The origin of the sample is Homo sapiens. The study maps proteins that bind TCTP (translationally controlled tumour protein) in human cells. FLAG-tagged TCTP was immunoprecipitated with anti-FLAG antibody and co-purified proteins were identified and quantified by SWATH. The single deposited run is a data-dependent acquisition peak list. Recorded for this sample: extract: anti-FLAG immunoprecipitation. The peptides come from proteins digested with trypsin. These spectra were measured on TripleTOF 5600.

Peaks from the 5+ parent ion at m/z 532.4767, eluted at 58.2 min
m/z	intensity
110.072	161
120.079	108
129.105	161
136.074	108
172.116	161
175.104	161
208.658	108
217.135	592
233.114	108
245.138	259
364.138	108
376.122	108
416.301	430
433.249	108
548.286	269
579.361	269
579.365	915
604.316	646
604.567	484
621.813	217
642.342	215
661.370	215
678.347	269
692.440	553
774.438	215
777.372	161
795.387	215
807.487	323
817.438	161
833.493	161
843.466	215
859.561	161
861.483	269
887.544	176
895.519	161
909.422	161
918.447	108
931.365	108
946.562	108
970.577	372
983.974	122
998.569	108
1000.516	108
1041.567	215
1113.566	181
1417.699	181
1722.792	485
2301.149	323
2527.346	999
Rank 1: MIIYRDLISHDEMFSDIYKIR
Reliability: probable
Modified residues: none; Formula: C120H188N30O34S2; Monoisotopic mass: 2657.3346 Da; Precursor mass error: +4.7 ppm; Intensity explained: 42%; Species: Homo sapiens
What each peak is:
110.072,immonium H
120.079,immonium F
136.074,immonium Y
208.658,y3^2
217.135,a2
245.138,b2
376.122,int(DEM)
416.301,y3
548.286,int(IYRD)
579.361,y4
642.342,y10-H2O^2
692.440,y5
777.372,y12^2
807.487,y6
983.974,b16^2
1041.567,y8
2301.149,y18
2527.346,y20